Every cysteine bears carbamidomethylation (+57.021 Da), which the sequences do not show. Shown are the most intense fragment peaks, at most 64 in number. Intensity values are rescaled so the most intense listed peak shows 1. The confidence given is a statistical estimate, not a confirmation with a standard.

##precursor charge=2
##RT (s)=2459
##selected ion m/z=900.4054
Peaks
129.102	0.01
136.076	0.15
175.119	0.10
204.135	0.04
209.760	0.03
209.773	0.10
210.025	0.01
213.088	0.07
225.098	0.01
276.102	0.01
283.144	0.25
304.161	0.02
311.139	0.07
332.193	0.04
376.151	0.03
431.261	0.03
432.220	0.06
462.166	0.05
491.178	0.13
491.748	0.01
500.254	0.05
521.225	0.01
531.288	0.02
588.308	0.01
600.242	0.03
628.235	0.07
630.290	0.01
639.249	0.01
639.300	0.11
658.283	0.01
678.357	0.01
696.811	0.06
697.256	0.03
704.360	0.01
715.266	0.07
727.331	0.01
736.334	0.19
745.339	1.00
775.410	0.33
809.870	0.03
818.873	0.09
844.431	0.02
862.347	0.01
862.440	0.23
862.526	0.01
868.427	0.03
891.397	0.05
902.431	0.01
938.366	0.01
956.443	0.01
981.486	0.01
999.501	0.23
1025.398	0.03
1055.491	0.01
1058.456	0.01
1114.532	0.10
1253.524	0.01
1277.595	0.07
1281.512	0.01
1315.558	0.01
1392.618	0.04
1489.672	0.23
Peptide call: YFPDYDHSPFVQER
Probability: 99%
Elemental formula: C84H110N20O25; Error: +0.6 ppm; Bonds covered: 13 of 13; Protein match: Slr1855 protein (slr1855, P73606); Protein positions: 340-353; Neutral mass: 1798.796 Da
Peak annotations:
y1 175.119
y2 304.161
y3 432.220
y4 531.288
y5 678.357
y6 775.410
y7 862.440
y8 999.501
y8^2 500.254
y9 1114.532
y10 1277.595
y10^2 639.300
y11 1392.618
y11^2 696.811
y12 1489.672
y12^2 745.339
y13^2 818.873
b2 311.139
b7 938.366
b8 1025.398
y7-18 844.431
y8-18 981.486
y10-18^2 630.290
y12-18^2 736.334
y13-18^2 809.870
a2 283.144
prec-18^2 891.397
int PD 213.088
int HS 225.098
int PDY 376.151
int PDYD 491.178
int PDYDH 628.235
int PDYDHS 715.266
Imm-Y 136.076

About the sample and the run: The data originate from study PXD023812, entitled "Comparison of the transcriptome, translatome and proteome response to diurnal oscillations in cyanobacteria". Sample origin: Synechocystis sp. PCC 6803 substr. GT-I. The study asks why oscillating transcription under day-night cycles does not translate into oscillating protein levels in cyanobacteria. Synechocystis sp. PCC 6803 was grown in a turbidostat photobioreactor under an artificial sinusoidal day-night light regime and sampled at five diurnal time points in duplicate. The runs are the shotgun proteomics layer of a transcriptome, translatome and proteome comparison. Sample conditions: strain: PCC 6803 substrain GT-I; material: cells; medium: BG-11; setting: turbidostat photobioreactor, artificial day-night light regime, 7% CO2. Protease for the digest: trypsin. Spectra from Q Exactive HF, fragmentation method HCD.